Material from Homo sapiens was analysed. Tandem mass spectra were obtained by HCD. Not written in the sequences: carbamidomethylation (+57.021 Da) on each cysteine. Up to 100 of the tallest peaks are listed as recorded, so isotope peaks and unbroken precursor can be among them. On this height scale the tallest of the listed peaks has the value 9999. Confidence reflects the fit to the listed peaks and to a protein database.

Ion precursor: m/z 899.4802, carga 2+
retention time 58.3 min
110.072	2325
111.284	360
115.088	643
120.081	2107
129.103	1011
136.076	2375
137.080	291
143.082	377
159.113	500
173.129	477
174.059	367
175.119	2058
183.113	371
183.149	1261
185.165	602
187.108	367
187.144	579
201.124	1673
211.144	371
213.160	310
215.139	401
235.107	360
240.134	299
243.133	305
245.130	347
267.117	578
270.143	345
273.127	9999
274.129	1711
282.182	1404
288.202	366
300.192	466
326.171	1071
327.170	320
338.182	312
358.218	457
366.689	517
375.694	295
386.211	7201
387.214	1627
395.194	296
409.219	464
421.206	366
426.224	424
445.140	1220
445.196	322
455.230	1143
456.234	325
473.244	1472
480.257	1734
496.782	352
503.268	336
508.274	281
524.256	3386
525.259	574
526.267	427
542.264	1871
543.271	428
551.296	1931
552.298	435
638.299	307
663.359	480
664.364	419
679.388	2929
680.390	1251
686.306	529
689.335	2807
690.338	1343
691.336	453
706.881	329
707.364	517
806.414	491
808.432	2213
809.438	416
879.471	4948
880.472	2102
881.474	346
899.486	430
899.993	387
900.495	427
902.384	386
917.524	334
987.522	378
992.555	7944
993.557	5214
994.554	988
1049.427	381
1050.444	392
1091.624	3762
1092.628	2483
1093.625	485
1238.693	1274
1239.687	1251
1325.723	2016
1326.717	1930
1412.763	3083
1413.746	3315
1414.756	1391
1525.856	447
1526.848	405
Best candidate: (+42.01)-MVLSSFVLAEKAAAYR (confidence 99%)
PTMs: acetylation on the N-terminus; Molecular formula: C82H132N20O23S; Precursor mass error: -2.0 ppm; Backbone bonds with an ion: 15 of 15; Protein match: Fatty acid synthase (FASN, P49327); Species: Homo sapiens; Order not shown by the fragments: none
Identified fragments: 115.09 internal-AA-CO, 120.08 Imm-F, 136.08 Imm-Y, 137.08 Imm-Y+i, 143.08 internal-AA, 173.13 internal-LS-CO, 174.06 b1, 175.12 y1, 183.11 internal-LS-H2O, 185.17 internal-VL-CO, 201.12 internal-LS, 213.16 internal-VL, 235.11 internal-SF, 245.13 a2, 273.13 b2, 274.13 b2+i, 282.18 internal-VLS-H2O, 300.19 internal-VLS, 338.18 y2, 358.22 a3, 386.21 b3, 387.21 b3+i, 409.22 y3, 421.21 internal-SSFV, 455.23 b4-H2O, 456.23 b4-H2O+i, 473.24 b4, 480.26 y4, 496.78 y9²⁺, 542.26 b5-H2O, 543.27 b5-H2O+i, 551.30 y5, 552.30 y5+i, 663.36 y12²⁺, 679.39 y6, 680.39 y6+i, 689.34 b6-H2O, 690.34 b6-H2O+i, 691.34 b6-H2O+2i, 706.88 y13²⁺, 806.41 b7, 808.43 y7, 809.44 y7+i, 879.47 y8, 880.47 y8+i, 881.47 y8+2i, 899.49 parent²⁺, 899.99 parent²⁺+i, 900.50 parent²⁺+2i, 992.56 y9, 993.56 y9+i, 994.55 y9+2i, 1091.62 y10, 1092.63 y10+i, 1093.63 y10+2i, 1238.69 y11, 1239.69 y11+i, 1325.72 y12, 1326.72 y12+i, 1412.76 y13